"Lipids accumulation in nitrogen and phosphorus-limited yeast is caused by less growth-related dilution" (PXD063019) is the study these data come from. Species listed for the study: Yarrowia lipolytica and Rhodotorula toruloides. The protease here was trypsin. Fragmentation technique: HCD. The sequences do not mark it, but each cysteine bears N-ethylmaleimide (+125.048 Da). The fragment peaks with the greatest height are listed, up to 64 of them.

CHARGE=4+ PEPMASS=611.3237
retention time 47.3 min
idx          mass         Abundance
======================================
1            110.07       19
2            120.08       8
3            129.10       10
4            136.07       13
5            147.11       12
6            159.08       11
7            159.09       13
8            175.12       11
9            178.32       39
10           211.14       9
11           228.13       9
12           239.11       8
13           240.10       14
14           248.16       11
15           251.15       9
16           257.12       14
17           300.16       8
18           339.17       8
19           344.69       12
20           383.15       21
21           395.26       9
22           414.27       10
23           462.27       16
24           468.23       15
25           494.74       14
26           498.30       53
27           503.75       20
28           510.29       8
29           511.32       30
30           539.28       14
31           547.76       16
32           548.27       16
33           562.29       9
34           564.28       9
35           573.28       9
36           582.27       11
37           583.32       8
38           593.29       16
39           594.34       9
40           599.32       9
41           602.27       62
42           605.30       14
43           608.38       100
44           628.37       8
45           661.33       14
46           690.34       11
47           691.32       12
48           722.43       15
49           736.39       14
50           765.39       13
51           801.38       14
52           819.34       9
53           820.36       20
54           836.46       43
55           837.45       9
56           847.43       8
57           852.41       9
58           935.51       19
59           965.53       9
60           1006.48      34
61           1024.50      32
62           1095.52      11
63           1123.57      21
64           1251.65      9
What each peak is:
- y1, 147.11
- y4, 414.27
- y5, 511.32
- y6, 608.38
- y7, 722.43
- y8, 836.46
- b2, 159.08
- b8, 765.39
- b9, 852.41
- b11, 1024.50
- b12, 1123.57
- b12++, 562.29
- b13, 1251.65
- b14++, 690.34
- y1-H2O, 129.10
- b6-H2O, 605.30
- b10-H2O++, 468.23
- b11-H2O, 1006.48
- b11-H2O++, 503.75
- internal-PPPAV, 462.27
- H immonium, 110.07
Ranked matches:
- ASEVVHAASTAVQQQVNNPPPAVK, probability 0.99
Monoisotopic mass: 2441.2663 Da; Cleavages seen: 13 of 23; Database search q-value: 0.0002; Stretches of unproven order: A1-S2, E3-A8, T10-A11, Q15-V16, P21-V23